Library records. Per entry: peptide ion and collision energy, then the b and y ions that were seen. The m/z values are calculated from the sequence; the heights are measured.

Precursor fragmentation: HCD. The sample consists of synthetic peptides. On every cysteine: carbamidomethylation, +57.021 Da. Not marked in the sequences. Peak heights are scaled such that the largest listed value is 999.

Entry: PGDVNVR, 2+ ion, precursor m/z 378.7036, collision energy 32
155.081   80 [b2]
175.119   190 [y1]
270.108   100 [b3]
274.187   30 [y2]
388.230   90 [y3]
487.299   360 [y4]
602.326   220 [y5]
659.347   999 [y6]

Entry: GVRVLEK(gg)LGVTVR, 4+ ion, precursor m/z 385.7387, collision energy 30
157.097   40 [b2]
175.119   330 [y1]
188.121   60 [y3^2]
274.187   270 [y2]
313.198   200 [b3]
339.201   30 [y8^3]
375.235   999 [y3]
412.267   200 [b4]
443.777   30 [y7^2]
448.769   90 [b7^2]
474.303   160 [y4]
525.351   160 [b5]
531.325   679 [y5]
644.409   260 [y6]
654.393   220 [b6]
896.531   70 [b7]

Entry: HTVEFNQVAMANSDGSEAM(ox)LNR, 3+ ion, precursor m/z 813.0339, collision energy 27
175.119   166 [y1]
239.114   100 [b2]
289.162   200 [y2]
364.672   100 [b6^2]
402.246   233 [y3]
428.701   500 [b7^2]
447.211   67 [y8^2]
467.225   233 [b4]
478.235   733 [b8^2]
513.754   966 [b9^2]
549.281   166 [y4]
579.274   200 [b10^2]
605.262   100 [y11^2]
614.293   166 [b5]
614.793   67 [b11^2]
620.318   300 [y5]
706.301   67 [y13^2]
715.330   166 [b13^2]
728.336   200 [b6]
749.361   266 [y6]
791.353   100 [y15^2]
801.354   200 [b15^2]
836.393   200 [y7]
856.395   799 [b7]
893.415   566 [y8]
955.463   433 [b8]
1008.441   466 [y9]
1026.500   999 [b9]
1095.474   400 [y10]
1157.541   366 [b10]
1209.516   500 [y11]
1228.578   233 [b11]
1280.554   266 [y12]
1342.621   67 [b12]
1411.594   166 [y13]
1482.631   200 [y14]

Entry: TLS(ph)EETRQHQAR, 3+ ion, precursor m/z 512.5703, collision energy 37
175.119   440 [y1]
215.139   260 [b2]
246.156   130 [y2]
256.140   40 [y4^2]
374.215   220 [y3]
382.137   20 [b3]
398.220   90 [y6^2]
448.744   999 [y7^2]
511.274   250 [y4]
513.265   809 [y8^2]
577.787   829 [y9^2]
639.332   260 [y5]
661.286   70 [y10^2]

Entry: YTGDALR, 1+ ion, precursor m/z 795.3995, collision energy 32
175.119   549 [y1]
265.118   80 [b2]
288.203   50 [y2]
359.240   999 [y3]
437.167   100 [b4]
474.267   30 [y4]
508.204   110 [b5]
531.289   30 [y5]
621.288   30 [b6]